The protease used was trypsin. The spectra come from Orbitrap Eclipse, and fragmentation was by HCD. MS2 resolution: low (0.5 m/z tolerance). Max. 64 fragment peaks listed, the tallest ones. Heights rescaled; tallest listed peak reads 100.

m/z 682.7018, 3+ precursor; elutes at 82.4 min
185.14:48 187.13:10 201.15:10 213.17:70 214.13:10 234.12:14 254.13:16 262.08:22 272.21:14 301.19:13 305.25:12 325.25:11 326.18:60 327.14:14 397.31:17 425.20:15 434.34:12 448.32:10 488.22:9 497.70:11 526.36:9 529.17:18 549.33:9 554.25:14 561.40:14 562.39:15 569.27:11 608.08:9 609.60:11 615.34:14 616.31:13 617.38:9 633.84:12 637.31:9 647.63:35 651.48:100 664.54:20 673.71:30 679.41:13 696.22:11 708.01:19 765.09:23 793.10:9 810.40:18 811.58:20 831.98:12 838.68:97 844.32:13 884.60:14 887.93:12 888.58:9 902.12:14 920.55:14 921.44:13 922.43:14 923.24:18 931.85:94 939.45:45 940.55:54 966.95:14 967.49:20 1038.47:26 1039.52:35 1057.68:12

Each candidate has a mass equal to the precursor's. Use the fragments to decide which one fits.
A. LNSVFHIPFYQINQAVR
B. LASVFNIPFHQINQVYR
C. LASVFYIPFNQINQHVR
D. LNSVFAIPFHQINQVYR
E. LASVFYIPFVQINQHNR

B, i.e. LASVFNIPFHQINQVYR. For the b and y ions, the match counts are 5 for A, 13 for B, 9 for C, 8 for D and 10 for E.

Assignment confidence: 99%
Assignments:
m/z 185.14: b2
m/z 254.13: b3-H2O
m/z 272.21: b3
m/z 529.17: y8^2
m/z 651.48: y10^2
m/z 679.41: y5
m/z 708.01: y11^2
m/z 765.09: y12^2
m/z 838.68: y13^2
m/z 887.93: y14^2
m/z 920.55: y7
m/z 931.85: y15^2
m/z 967.49: y16^2
m/z 1057.68: y8